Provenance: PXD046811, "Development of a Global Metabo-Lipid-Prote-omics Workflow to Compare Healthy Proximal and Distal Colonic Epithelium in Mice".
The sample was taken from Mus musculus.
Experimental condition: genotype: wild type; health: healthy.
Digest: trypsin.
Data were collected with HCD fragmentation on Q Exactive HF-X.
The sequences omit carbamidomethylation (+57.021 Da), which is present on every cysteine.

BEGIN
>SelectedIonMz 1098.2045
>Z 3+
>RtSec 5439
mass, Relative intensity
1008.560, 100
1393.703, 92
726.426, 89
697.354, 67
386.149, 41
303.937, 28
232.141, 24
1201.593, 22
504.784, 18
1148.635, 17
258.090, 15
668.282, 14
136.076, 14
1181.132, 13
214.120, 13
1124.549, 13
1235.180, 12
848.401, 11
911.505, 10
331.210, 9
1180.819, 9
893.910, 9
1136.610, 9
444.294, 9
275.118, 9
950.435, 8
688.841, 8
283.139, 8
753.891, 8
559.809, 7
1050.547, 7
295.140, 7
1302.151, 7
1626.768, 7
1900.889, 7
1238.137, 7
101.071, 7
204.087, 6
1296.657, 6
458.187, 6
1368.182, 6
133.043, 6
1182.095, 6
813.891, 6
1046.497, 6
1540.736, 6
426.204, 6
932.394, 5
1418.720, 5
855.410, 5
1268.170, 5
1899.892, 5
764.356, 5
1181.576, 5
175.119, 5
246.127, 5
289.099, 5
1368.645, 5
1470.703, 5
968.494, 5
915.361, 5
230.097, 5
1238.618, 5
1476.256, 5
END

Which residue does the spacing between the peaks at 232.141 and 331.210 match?
Delta = 99.069; match: valine (V) (residue mass 99.068).

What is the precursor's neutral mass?
3291.592 Da, obtained as 3 × (m/z − 1.00728).

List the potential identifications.
1) VNEDTMELIRGPDGVCIPCQPGQPGQLVGR (99%)

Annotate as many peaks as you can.
101.07 is Q immonium, 133.04 is C(cam) immonium, 175.12 is y1, 214.12 is b2, 230.10 is PC-28 internal, 232.14 is y2, 258.09 is PC internal, 283.14 is QPG internal, 289.10 is CQ internal, 331.21 is y3, 386.15 is PCQ internal, 444.29 is y4, 458.19 is b4, 504.78 is y10(2+), 668.28 is PCQPGQ internal, 688.84 is y13-17(2+), 697.35 is y13(2+), 726.43 is y7, 753.89 is y14(2+), 764.36 is b14(2+), 813.89 is b15(2+), 893.91 is b16(2+), 911.51 is y9, 915.36 is b8-17, 932.39 is b8, 950.44 is b17(2+), 1008.56 is y10, 1046.50 is y20(2+), 1124.55 is y21(2+), 1136.61 is y11, 1201.59 is b10, 1296.66 is y12, 1302.15 is y24(2+), 1393.70 is y13, 1470.70 is b13, 1626.77 is b15, 1899.89 is b17, 1900.89 is b17 M+1

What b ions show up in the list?
b2, b4, b8, b10, b13, b14, b15, b16 and b17.

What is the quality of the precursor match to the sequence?
theoretical_mz=1098.2006; error=+3.6 ppm.